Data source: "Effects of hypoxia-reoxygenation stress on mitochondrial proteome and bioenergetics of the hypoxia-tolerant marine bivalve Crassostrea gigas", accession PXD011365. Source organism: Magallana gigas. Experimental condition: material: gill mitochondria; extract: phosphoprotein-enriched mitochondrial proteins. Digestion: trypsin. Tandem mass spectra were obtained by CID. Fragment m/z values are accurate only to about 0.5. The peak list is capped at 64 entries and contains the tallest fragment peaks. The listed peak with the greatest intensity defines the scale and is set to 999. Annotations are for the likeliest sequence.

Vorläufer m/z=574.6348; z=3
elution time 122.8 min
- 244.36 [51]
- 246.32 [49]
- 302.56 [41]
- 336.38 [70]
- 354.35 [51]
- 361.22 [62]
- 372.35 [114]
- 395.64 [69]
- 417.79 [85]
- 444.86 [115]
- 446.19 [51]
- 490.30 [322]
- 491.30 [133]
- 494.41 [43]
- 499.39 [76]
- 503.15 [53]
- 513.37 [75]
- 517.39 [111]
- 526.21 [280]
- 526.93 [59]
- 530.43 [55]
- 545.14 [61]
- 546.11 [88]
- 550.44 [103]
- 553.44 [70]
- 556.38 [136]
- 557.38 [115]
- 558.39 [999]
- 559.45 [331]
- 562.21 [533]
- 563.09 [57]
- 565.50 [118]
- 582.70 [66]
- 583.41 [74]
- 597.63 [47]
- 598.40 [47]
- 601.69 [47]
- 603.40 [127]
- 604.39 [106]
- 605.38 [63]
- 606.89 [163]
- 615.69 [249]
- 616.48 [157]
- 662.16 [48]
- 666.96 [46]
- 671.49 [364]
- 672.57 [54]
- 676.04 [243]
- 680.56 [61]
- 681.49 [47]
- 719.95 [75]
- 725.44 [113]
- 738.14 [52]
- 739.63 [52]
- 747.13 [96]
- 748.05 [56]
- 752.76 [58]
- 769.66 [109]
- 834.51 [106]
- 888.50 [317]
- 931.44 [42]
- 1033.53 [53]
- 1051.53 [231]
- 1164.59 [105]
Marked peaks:
mz,ion
244.36,y2
372.35,y3
558.39,y4
671.49,y5
336.38,y5²⁺
834.51,y6
417.79,y6²⁺
499.39,y7²⁺
719.95,y11²⁺
513.37,b4
725.44,b6
888.50,b7
444.86,b7²⁺
1051.53,b8
526.21,b8²⁺
1164.59,b9
676.04,b10²⁺
1033.53,b8-H2O
517.39,b8-H2O²⁺
666.96,b10-H2O²⁺
559.45,y4+i
672.57,y5+i
Proposed peptide: (+57.02)-ILQTPDYYLWQPK
Posterior probability: 0.60
Other candidates: -